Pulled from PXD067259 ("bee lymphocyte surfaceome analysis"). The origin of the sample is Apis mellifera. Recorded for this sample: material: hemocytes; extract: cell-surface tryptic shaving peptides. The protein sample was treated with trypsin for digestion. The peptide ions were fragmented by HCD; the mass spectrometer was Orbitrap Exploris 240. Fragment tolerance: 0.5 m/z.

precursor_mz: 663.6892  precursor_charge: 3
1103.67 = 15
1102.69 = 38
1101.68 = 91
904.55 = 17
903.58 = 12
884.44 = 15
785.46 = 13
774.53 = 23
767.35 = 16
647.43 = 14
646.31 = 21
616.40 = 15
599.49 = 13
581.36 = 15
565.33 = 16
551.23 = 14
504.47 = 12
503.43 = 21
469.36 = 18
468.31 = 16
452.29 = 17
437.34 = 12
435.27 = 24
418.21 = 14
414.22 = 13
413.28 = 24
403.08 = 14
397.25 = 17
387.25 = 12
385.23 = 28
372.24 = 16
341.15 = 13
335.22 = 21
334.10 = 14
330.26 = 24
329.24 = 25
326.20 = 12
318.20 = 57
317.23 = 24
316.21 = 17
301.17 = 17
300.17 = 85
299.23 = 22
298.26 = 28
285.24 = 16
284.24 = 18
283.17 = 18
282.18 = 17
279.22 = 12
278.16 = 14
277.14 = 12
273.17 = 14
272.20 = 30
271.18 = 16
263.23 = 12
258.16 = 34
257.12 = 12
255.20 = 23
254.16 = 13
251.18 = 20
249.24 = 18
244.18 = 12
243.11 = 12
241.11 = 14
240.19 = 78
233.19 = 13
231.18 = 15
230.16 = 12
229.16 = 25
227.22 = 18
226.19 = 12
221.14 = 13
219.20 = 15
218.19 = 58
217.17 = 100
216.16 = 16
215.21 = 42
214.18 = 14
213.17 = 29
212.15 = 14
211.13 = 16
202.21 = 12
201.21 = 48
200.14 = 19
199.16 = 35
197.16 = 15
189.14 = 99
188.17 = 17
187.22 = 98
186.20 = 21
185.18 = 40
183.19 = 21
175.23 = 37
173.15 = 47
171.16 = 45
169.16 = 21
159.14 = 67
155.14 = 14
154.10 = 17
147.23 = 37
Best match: SETLTVEKPTEGTIWVAK
How sure: 99%
Alternatives: -
PTMs: none; Calculated monoisotopic mass: 1988.0466 Da; Mass error: -0.4 ppm; Bond coverage: 10 of 17; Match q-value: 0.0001; Protein match: leucine--tRNA ligase (LOC412282, A0A7M7TFB6)
Assigned peaks:
y1: 147.23
W immonium: 159.14
a2: 189.14
b2-H2O: 199.16
y2-NH3: 201.21
b2: 217.17
y2: 218.19
b3-H2O: 300.17
y3: 317.23
b3: 318.20
b4-H2O: 413.28
y4: 503.43
y5: 616.40
y7: 774.53
y8: 903.58
y10: 1101.68
y10 isotope: 1102.69